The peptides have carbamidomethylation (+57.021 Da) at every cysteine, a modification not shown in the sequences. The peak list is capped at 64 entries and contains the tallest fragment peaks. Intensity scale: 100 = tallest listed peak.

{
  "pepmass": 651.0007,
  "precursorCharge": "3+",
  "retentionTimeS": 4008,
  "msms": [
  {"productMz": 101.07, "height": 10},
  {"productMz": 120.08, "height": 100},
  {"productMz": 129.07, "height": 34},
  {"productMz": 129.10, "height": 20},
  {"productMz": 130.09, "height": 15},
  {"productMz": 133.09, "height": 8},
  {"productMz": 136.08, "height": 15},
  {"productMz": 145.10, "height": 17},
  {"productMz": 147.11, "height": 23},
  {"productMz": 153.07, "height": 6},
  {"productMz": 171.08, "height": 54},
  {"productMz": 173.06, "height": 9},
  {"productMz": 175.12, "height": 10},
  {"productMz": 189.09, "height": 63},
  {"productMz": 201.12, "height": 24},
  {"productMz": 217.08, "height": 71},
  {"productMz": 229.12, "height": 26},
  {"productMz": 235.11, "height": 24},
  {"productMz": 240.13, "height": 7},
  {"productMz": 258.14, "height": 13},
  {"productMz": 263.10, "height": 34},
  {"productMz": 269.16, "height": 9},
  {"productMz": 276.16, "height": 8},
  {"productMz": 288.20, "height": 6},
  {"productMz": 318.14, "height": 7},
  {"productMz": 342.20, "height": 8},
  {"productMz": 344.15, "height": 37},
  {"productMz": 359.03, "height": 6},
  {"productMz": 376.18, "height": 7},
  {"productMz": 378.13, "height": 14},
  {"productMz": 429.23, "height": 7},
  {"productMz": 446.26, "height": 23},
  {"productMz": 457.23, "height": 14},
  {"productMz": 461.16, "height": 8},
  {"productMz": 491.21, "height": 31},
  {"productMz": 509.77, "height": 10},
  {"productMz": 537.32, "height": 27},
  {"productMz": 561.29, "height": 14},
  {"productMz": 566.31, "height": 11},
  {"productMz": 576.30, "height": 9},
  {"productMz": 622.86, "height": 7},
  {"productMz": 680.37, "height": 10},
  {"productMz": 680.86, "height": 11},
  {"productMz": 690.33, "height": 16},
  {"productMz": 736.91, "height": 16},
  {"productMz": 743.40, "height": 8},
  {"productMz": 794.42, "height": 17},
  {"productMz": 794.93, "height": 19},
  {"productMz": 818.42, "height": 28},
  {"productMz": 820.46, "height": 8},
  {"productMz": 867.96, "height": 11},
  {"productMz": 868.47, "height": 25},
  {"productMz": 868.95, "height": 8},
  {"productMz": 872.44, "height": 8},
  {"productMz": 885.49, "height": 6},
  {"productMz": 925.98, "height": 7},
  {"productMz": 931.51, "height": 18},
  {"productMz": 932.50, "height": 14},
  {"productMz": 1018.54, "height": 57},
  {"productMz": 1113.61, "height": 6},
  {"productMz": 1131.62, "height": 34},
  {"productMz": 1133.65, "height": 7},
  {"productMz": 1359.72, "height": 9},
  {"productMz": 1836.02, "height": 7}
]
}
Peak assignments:
m/z 147.11: y1 +K
m/z 276.16: y2 +E
m/z 446.26: y4 +GL
m/z 561.29: y5 +D
m/z 690.33: y6 +E
m/z 818.42: y7 +K
m/z 931.51: y8 +L
m/z 1018.54: y9 +S
m/z 509.77: y9++
m/z 1131.62: y10 +I
m/z 566.31: y10++
m/z 622.86: y11++ +I
m/z 1359.72: y12 +D
m/z 680.37: y12++
m/z 736.91: y13++ +L
m/z 794.42: y14++ +D
m/z 867.96: y15++ +F
m/z 217.08: b2 +TD
m/z 129.10: y1-H2O
m/z 130.09: y1-NH3
m/z 258.14: y2-H2O
m/z 429.23: y4-NH3
m/z 1113.61: y10-H2O
m/z 461.16: b4-H2O
m/z 189.09: a2
m/z 173.06: internal DG
m/z 201.12: internal IS
m/z 229.12: internal DL
m/z 235.11: internal DF-CO
m/z 263.10: internal DF
m/z 342.20: internal LDI
m/z 344.15: internal DLD
m/z 376.18: internal FDL
m/z 378.13: internal DFD
m/z 457.23: internal DLDI
m/z 491.21: internal DFDL
m/z 120.08: imm. F
m/z 794.93: y14++ isotope
Sequences that fit:
  TDFDLDIISLKEDGLEK - 99%
Monoisotopic mass: 1949.9834 Da | Precursor error: -1.6 ppm | Bonds covered: 14 of 16 | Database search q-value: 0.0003 | Precursor neutral mass: 1949.980 Da | Residues the ladder does not order: T1-D2, G14-L15

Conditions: Organisms in this study: Mus musculus and Rattus norvegicus. The proteins underwent trypsin digestion.